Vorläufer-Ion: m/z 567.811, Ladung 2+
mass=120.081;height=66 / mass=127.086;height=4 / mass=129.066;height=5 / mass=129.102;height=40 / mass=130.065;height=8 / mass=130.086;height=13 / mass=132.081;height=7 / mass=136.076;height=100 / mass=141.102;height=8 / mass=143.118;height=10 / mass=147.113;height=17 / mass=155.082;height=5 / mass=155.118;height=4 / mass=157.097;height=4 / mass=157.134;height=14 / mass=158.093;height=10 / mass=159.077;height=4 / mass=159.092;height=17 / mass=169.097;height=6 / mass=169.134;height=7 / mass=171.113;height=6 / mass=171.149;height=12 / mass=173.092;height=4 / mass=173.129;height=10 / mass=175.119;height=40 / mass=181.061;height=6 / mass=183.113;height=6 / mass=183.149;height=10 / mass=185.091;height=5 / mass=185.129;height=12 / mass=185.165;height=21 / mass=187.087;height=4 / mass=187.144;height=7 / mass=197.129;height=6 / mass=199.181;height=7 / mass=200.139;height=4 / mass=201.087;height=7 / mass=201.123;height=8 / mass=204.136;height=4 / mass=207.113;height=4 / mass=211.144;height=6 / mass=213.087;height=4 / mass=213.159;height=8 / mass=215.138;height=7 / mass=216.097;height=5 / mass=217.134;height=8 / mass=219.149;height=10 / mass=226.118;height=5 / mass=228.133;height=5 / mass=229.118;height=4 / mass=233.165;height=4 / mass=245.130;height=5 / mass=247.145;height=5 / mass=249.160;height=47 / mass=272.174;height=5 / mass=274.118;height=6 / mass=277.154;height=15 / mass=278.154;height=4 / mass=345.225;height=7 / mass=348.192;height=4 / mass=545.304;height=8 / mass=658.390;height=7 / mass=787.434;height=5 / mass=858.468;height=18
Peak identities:
175.119,y1 +R
345.225,y3 +AV
545.304,y5 +AE
658.390,y6 +I
787.434,y7 +E
858.468,y8 +A
277.154,b2 +YL
348.192,b3 +A
158.093,y1-NH3
249.160,a2
136.076,immonium Y
First choice: YLAEIAEAVR - 0.99
PTMs: none
Formula: C51H83N13O16
Calculated monoisotopic mass: 1133.6081 Da
Intensity explained: 36%
Backbone bonds with an ion: 6 of 9
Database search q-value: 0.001
From protein: Putative GTPase (AW09_002859, A0A080LTV5)
Location: 445-454
Precursor neutral mass: 1133.607 Da
Residues whose order the peaks leave open: Y1-L2, A6-E7, A8-V9

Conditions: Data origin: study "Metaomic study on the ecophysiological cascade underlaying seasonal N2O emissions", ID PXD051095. The proteins underwent trypsin digestion. Peptides were fragmented with HCD and the spectra were recorded on Q Exactive Plus.